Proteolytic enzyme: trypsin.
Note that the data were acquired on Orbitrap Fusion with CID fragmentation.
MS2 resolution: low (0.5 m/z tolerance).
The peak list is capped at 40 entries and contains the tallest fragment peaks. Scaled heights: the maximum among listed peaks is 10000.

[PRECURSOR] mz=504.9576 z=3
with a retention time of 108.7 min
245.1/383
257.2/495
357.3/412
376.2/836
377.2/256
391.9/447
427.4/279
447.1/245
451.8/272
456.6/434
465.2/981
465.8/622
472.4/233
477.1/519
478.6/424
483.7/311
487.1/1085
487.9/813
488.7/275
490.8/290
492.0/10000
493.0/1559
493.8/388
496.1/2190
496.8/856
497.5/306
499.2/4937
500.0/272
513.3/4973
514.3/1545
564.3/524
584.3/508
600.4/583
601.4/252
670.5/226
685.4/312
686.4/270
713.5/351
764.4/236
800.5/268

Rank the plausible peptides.
(tmt)-EIAGLDTAPQIR - firm

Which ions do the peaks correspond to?
513.3 = y4, 257.2 = y4(2+), 584.3 = y5, 685.4 = y6, 800.5 = y7, 472.4 = b2, 600.4 = b4, 713.5 = b5, 465.2 = b7(2+), 492.0 = b8-H2O(2+), 499.2 = precursor-H2O(3+), 514.3 = y4 isotope, 601.4 = b4 isotope

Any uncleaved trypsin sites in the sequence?
Missed sites: 0.

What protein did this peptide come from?
Inactive tyrosine-protein kinase PEAK1 (PEAK1, Q9H792), residues 155 to 166.

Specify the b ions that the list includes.
b2, b4, b5 and b7.